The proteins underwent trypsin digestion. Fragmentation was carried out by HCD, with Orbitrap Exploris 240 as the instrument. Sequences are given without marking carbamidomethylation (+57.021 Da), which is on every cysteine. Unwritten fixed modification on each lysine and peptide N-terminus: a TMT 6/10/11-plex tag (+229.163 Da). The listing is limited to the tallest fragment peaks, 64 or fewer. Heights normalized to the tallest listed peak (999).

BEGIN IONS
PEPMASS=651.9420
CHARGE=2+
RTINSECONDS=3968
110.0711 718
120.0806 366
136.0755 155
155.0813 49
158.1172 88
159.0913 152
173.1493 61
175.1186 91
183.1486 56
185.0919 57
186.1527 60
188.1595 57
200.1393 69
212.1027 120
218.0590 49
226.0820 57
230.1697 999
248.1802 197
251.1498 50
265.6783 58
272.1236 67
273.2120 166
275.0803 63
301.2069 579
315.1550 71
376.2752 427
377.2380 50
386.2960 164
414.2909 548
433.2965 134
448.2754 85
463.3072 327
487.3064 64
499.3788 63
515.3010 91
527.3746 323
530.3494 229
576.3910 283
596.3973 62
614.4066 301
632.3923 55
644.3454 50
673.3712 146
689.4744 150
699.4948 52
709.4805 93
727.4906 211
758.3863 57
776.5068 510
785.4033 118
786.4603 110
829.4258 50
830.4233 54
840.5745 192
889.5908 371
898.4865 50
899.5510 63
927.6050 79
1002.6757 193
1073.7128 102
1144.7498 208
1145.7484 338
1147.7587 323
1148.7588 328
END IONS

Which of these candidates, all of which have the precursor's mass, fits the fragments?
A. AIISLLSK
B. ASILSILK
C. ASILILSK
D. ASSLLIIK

Candidate A.

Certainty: 99%
Marked peaks: 230.1697 (whole tag) | 273.2120 (a1) | 301.2069 (b1) | 376.2752 (y1) | 386.2960 (a2) | 414.2909 (b2) | 463.3072 (y2) | 499.3788 (a3) | 527.3746 (b3) | 576.3910 (y3) | 596.3973 (b4-18) | 614.4066 (b4) | 689.4744 (y4) | 699.4948 (a5) | 709.4805 (b5-18) | 727.4906 (b5) | 776.5068 (y5) | 840.5745 (b6) | 889.5908 (y6) | 927.6050 (b7) | 1002.6757 (y7)